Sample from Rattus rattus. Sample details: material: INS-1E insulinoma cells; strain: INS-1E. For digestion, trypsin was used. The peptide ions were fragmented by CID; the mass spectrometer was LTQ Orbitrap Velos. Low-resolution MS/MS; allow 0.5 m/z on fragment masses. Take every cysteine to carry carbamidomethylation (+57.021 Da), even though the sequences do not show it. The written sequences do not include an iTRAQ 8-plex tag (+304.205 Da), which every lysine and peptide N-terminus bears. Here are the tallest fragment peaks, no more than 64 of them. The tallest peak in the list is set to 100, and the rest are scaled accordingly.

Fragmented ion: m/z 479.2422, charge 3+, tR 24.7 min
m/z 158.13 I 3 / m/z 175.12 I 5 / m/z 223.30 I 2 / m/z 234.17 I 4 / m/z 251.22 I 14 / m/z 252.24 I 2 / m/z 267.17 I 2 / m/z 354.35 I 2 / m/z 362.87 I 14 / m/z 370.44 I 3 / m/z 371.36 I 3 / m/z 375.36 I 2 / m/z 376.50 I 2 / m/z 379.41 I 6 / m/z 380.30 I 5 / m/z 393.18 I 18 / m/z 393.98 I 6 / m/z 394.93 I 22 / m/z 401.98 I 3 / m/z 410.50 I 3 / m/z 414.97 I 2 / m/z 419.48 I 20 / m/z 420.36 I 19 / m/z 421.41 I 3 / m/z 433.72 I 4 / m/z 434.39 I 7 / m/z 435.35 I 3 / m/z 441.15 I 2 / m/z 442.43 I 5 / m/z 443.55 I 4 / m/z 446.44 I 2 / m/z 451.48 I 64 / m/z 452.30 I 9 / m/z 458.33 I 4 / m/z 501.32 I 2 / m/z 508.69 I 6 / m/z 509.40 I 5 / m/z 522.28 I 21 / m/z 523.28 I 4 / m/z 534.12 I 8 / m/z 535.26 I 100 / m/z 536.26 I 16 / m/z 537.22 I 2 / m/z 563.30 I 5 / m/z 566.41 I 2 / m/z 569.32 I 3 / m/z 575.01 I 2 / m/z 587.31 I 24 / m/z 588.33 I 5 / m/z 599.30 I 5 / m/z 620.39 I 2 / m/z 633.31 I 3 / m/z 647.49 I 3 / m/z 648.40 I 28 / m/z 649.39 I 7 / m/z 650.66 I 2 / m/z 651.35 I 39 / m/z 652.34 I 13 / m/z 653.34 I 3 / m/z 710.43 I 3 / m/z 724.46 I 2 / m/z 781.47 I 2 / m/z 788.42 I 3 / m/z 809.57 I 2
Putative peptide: DDLHESM(+15.99)LR
ID confidence: 99%
Elemental formula: C52[13C]7H98N17[15N]O21S
Monoisotopic mass: 1434.7080 Da
Precursor error: -2.2 ppm
Explained intensity: 59%
Measured neutral mass: 1434.705 Da
Ions assigned: y1-NH3 = 158.13, y1 = 175.12, b4^2+ = 393.18, y6^2+ = 394.93, y7^2+ = 451.48, b6^2+ = 501.32, y4 = 522.28, y4 iso1 = 523.28, b2 = 535.26, b2 iso1 = 536.26, a3 = 620.39, b3 = 648.40, b3 iso1 = 649.39, y5 = 651.35, y5 iso1 = 652.34, y6 = 788.42